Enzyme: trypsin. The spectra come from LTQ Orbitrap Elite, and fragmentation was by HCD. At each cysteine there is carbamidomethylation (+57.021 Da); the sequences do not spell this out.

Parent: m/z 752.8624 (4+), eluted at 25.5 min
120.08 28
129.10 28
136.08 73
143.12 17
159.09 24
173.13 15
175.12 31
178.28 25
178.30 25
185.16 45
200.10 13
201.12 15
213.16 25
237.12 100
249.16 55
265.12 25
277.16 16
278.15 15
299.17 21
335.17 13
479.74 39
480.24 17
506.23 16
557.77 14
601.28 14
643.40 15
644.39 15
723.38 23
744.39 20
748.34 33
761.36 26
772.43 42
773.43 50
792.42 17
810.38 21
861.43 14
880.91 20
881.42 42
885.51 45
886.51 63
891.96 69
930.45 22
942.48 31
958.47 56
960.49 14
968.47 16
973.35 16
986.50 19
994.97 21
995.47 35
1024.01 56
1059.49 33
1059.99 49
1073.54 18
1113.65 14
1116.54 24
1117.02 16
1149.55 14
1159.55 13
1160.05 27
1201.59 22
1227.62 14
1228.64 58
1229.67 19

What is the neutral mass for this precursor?
Evaluating 4 × (m/z − 1.00728) gives 3007.420 Da.

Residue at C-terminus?
That is lysine (K).

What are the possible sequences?
TYQGLQSLEEVCVYHSGVPIFHEGMK, confident, 99%

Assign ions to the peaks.
F immonium 120.08
y1-18 129.10
Y immonium 136.08
a2 237.12
b2 265.12
y2 278.15
internal QGL 299.17
y3 335.17
y8^2+ 479.74
y5 601.28
y6 748.34
y7 861.43
y15^2+ 880.91
y15^2+ 13C 881.42
y16^2+ 930.45
y8 958.47
y17^2+ 994.97
y17^2+ 13C 995.47
y18^2+ 1059.49
y18^2+ 13C 1059.99
b10 1149.55
y20^2+ 1159.55
y20^2+ 13C 1160.05
y11 1201.59

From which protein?
Cysteine and histidine-rich domain-containing protein 1 (Chordc1, Q9D1P4), residues 165 to 190.

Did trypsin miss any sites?
The peptide contains none.

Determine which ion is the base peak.
The annotation at m/z 237.12 is a2, which stands for the first 2 residues (TY), charge 1+, minus CO.